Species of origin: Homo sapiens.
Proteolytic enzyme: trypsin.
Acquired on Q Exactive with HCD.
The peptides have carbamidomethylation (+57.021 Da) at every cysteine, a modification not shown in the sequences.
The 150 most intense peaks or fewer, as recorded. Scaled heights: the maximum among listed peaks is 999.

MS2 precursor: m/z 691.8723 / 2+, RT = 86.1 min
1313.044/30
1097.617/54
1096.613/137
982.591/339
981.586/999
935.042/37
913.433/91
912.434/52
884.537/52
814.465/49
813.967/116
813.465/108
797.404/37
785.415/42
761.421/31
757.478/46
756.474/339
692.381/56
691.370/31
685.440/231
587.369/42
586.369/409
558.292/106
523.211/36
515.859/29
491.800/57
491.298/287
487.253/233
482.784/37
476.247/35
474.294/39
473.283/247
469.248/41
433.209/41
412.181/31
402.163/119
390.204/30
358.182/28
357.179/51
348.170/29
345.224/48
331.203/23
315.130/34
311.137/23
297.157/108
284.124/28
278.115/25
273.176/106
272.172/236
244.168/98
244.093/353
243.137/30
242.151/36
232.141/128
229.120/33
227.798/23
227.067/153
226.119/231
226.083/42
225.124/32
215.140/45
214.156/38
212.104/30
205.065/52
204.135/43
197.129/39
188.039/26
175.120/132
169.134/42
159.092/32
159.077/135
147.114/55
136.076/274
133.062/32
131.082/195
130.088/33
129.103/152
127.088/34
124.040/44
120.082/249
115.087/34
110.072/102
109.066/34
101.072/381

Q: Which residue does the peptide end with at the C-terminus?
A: Arginine [R].

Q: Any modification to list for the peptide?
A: No.

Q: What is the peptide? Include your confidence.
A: SAQDPQAVLGALGR, very strong

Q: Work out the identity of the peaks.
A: 981.59 [y10]; 586.37 [y6]; 101.07 [imm(Q)]; 244.09 [QD internal]; 982.59 [y10 M+1]; 756.47 [y8]; 491.30 [y10^2]; 473.28 [y5]; 226.12 [PQ internal]; 685.44 [y7]; 131.08 [a2]; 1096.61 [y11]; 159.08 [b2]; 175.12 [y1]; 232.14 [y2]; 402.16 [b4]; 297.16 [PQA internal]; 491.80 [y10^2 M+1]; 1097.62 [y11 M+1]; 884.54 [y9]; 345.22 [y3]; 757.48 [y8 M+1]; 587.37 [y6 M+1]; 482.78 [y10-NH3^2]; 242.15 [LGA internal]; 315.13 [AQD internal]; 412.18 [AQDP internal]

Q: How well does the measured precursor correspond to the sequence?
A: Using the theoretical m/z of 691.8730, one obtains an error of -1.0 ppm.

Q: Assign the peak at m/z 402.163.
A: m/z 402.163: b4, the first 4 residues (SAQD), charge 1+.

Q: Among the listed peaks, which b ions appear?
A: b2 and b4.